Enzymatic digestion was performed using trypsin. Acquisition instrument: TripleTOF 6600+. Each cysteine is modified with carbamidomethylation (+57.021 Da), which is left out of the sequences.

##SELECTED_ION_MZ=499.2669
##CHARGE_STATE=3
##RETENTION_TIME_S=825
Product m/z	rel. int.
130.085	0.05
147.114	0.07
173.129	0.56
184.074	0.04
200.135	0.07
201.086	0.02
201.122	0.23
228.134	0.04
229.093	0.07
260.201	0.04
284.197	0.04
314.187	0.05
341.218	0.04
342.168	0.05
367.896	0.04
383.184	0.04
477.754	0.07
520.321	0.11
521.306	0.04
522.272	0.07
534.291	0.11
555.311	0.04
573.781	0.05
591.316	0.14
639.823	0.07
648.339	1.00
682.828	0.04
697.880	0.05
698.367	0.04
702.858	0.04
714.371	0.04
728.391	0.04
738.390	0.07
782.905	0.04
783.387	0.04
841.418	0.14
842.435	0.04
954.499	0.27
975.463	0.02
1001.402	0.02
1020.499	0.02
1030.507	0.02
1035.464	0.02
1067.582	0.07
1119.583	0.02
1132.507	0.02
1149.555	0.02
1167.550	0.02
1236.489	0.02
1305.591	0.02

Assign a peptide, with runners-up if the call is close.
TVNNILSNHNIEK
Reliability: almost certain, 99%

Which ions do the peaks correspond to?
* 147.11 = y1
* 841.42 = y7
* 954.50 = y8
* 477.75 = y8 2+
* 1067.58 = y9
* 534.29 = y9 2+
* 591.32 = y10 2+
* 648.34 = y11 2+
* 697.88 = y12 2+
* 201.12 = b2
* 130.09 = y1-NH3
* 639.82 = y11-NH3 2+
* 173.13 = a2
* 228.13 = int. NI
* 229.09 = int. NN
* 341.22 = int. NIL

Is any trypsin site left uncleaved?
It has none.

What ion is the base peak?
m/z 648.339 is identified as y11 2+, representing the last 11 residues (NNILSNHNIEK), charge 2+.

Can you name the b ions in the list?
b2.

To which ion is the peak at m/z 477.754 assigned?
Assignment for m/z 477.754: y8 2+, i.e. the last 8 residues (LSNHNIEK), charge 2+.